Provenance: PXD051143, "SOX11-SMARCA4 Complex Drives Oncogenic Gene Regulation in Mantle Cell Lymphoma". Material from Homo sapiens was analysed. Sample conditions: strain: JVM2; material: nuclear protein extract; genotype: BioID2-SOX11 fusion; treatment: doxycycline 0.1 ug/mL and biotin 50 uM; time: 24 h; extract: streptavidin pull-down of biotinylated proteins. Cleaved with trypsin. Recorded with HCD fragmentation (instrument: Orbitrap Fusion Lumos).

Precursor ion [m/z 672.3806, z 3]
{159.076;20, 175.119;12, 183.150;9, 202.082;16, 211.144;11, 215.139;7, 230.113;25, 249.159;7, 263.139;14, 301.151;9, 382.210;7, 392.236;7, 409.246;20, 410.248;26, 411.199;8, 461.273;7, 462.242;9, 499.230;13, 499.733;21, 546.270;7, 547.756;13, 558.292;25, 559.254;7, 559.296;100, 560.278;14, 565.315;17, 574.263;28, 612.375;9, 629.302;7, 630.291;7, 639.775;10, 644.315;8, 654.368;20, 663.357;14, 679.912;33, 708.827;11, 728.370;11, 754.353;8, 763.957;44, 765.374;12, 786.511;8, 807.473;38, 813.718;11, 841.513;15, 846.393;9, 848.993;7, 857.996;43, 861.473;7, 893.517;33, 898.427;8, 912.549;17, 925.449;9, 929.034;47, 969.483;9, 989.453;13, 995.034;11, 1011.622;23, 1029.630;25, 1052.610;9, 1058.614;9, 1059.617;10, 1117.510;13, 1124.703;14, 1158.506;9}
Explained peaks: [(461.273, "y5"), (841.513, "y9"), (912.549, "y10 +A"), (1011.622, "y11 +V"), (1124.703, "y12 +L"), (679.912, "y14²⁺ +PH"), (763.957, "y16²⁺ +PA"), (807.473, "y17²⁺ +S"), (857.996, "y18²⁺ +T"), (893.517, "y19²⁺ +A"), (929.034, "y20²⁺ +A"), (159.076, "b2 +SA"), (230.113, "b3 +A"), (301.151, "b4 +A"), (848.993, "y18-H2O²⁺")]
Shortlist:
* SAAATSPAPHLVAGPLLGTVGK, firm, 99%
Mods: none
Chemical formula: C90H151N25O27
Monoisotopic mass: 2014.1211 Da
Precursor error: -0.6 ppm
Explained intensity: 36%
Backbone bonds with an ion: 11 of 21
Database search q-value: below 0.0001
Protein match: Protein capicua homolog (CIC, Q96RK0)
Location: 1643-1664
Protein's organism: Homo sapiens
Measured neutral mass: 2014.120 Da